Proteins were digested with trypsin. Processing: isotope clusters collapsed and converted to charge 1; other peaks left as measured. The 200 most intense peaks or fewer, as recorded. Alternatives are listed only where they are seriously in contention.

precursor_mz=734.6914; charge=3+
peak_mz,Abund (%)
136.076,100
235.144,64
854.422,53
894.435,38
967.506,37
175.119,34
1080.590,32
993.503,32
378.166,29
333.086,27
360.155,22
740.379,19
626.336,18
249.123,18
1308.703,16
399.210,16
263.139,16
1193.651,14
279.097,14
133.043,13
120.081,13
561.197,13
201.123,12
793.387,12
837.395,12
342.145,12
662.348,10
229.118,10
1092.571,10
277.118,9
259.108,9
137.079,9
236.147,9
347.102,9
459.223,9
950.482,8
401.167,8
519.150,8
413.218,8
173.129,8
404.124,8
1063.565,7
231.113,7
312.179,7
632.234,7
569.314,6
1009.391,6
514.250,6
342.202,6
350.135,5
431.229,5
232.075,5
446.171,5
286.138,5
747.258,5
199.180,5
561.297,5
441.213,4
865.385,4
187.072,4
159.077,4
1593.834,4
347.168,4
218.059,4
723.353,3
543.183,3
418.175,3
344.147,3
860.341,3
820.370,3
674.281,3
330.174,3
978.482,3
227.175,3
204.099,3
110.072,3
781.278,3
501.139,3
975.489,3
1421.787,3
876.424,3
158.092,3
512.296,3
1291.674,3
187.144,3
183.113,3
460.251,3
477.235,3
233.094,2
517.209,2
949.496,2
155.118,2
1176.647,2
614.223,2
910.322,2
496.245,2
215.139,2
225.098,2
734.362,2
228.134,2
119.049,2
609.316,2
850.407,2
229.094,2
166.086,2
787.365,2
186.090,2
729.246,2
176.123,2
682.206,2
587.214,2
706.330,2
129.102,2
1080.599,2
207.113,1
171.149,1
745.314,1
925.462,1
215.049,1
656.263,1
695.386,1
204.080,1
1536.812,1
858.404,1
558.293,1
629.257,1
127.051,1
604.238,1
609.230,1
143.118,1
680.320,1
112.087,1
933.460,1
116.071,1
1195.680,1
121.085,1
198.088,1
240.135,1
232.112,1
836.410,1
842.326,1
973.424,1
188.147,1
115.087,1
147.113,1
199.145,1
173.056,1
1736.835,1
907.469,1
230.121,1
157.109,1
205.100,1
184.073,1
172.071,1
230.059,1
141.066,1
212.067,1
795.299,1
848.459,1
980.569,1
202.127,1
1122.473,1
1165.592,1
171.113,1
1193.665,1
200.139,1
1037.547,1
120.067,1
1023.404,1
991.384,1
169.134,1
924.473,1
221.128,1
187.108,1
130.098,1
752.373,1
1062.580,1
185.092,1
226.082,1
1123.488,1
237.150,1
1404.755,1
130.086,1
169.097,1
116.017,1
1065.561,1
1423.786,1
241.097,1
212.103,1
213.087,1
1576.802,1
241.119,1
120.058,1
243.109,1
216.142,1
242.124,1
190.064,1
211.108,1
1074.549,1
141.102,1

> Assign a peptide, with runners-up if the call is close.
1. VYDAC(+57.02)GDIDILINNGGISHR (confident)

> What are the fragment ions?
110.072: imm H | 112.087: imm R-NH3 | 133.043: imm C(cam) | 136.076: imm Y | 137.079: imm Y isotope | 143.118: int GI-CO | 157.109: y1-H2O | 158.092: y1-NH3 | 159.077: int DA-CO | 171.113: int GI | 172.071: int NG | 173.056: int GD | 173.129: int IS-CO | 175.119: y1 | 176.123: y1 isotope | 183.113: int IS-H2O | 187.072: int DA | 190.064: int C(+57.02)G-CO | 199.180: int IL-CO | 200.139: int IN-CO | 201.123: int IS | 202.127: int IS isotope | 204.080: int AC(+57.02)-CO | 218.059: int C(+57.02)G | 225.098: int SH | 227.175: int IL | 228.134: int IN | 229.094: int NN | 229.118: int DI | 230.121: int DI isotope | 232.075: int AC(+57.02) | 235.144: a2 | 236.147: a2 isotope | 237.150: a2 2nd isotope | 263.139: b2 | 279.097: int YD | 286.138: int GDI | 312.179: y2 | 333.086: int C(+57.02)GD | 342.202: int IDI | 344.147: int DID | 347.102: int DAC(+57.02) | 350.135: int YDA | 360.155: b3-H2O | 378.166: b3 | 399.210: y3 | 401.167: int GDID | 404.124: int DAC(+57.02)G | 446.171: int C(+57.02)GDI | 512.296: y4 | 569.314: y5 | 609.230: b5 | 609.316: y6-NH3 | 626.336: y6 | 723.353: y7-NH3 | 740.379: y7 | 781.278: b7 | 836.410: y8-H2O | 837.395: y8-NH3 | 854.422: y8 | 949.496: y9-H2O | 950.482: y9-NH3 | 967.506: y9 | 991.384: b9-H2O | 1009.391: b9 | 1062.580: y10-H2O | 1063.565: y10-NH3 | 1080.590: y10 | 1122.473: b10 | 1176.647: y11-NH3 | 1193.665: y11 | 1291.674: y12-NH3 | 1308.703: y12 | 1404.755: y13-NH3 | 1421.787: y13 | 1536.812: y14 | 1576.802: y15-NH3 | 1593.834: y15 | 1736.835: y16-NH3

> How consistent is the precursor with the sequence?
The calculated m/z is 734.6918, so the error is -0.5 ppm.